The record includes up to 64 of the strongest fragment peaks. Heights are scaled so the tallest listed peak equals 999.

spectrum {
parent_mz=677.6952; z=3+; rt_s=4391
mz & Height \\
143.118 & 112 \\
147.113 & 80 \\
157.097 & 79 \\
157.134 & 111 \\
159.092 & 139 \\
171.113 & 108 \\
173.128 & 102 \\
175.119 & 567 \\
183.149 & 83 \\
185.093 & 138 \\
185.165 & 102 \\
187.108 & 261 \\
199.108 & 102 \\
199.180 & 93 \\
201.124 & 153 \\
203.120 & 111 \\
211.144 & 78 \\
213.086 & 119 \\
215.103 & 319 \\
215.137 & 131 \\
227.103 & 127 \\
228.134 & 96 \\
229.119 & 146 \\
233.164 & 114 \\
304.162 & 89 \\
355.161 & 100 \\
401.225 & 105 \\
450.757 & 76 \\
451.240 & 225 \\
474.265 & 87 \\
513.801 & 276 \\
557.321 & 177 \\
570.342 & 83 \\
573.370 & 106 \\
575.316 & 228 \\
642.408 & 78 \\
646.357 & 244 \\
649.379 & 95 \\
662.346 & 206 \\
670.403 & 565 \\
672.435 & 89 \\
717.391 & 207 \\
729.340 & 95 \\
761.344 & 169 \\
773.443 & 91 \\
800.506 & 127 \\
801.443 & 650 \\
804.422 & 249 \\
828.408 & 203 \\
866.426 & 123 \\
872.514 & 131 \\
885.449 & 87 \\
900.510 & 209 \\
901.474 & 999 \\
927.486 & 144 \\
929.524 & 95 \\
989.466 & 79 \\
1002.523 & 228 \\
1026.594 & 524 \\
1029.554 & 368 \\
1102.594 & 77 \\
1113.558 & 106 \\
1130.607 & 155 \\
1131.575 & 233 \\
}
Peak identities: 175.119 -> y1 +R | 474.265 -> y4 +IAD | 575.316 -> y5 +T | 646.357 -> y6 +A | 717.391 -> y7 +A | 804.422 -> y8 +S | 901.474 -> y9 +P | 451.240 -> y9(2+) | 1002.523 -> y10 +T | 1131.575 -> y11 +E | 401.225 -> b3 +RFP | 557.321 -> b5 +VG | 670.403 -> b6 +I | 801.443 -> b7 +M | 900.510 -> b8 +V | 450.757 -> b8(2+) | 1029.554 -> b9 +E | 1130.607 -> b10 +T | 642.408 -> a6 | 872.514 -> a8 | 143.118 -> int. GI-CO | 157.097 -> int. VG | 171.113 -> int. GI | 185.093 -> int. PS | 199.108 -> int. TP | 201.124 -> int. VE-CO | 215.137 -> int. TI | 229.119 -> int. VE
First choice: RFPVGIMVETPSAATIADR
P(correct): 0.99
PTMs: none
Error: +0.9 ppm
Share of listed intensity explained: 58%
Cleavages seen: 13 of 18
Organism: Myxococcus xanthus

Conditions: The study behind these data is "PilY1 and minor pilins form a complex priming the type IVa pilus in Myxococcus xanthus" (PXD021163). Taxon: Myxococcus xanthus DK 1622. enzyme=trypsin. The mass spectrometer used for acquisition was Q Exactive.